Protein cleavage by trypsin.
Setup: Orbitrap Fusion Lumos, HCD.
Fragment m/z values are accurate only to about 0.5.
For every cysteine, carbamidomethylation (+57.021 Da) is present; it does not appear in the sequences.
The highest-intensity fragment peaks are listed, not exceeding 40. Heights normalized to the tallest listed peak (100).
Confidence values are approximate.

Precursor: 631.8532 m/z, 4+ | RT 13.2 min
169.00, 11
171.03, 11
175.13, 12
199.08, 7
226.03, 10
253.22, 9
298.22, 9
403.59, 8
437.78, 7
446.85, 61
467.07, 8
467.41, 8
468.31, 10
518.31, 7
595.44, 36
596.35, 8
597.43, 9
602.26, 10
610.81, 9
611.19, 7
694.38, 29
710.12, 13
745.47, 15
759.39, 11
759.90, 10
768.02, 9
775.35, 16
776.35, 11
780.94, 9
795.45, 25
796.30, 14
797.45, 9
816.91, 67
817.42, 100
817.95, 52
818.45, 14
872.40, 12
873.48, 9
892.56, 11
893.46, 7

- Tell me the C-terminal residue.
  It is arginine (R).

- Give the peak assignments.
  175.13 -> y_1 +R, 467.41 -> y_3 +YE, 595.44 -> y_4 +K, 298.22 -> y_4 2+, 694.38 -> y_5 +V, 795.45 -> y_6 +T, 892.56 -> y_7 +P, 446.85 -> y_7 2+, 768.02 -> y_13 2+, 610.81 -> b_10 2+, 710.12 -> b_12 2+ +PT, 817.42 -> b_14 2+ +VD, 437.78 -> y_7-H2O 2+, 253.22 -> b_2-NH3, 596.35 -> y_4 isotope, 796.30 -> y_6 isotope

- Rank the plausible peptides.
  * LRKLERPPETPTVDPTVKYER	0.99

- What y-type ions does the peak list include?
  y1, y3, y4, y5, y6, y7 and y13.

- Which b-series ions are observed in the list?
  b10, b12 and b14.

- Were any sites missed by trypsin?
  3, namely after R2, K3 and K18.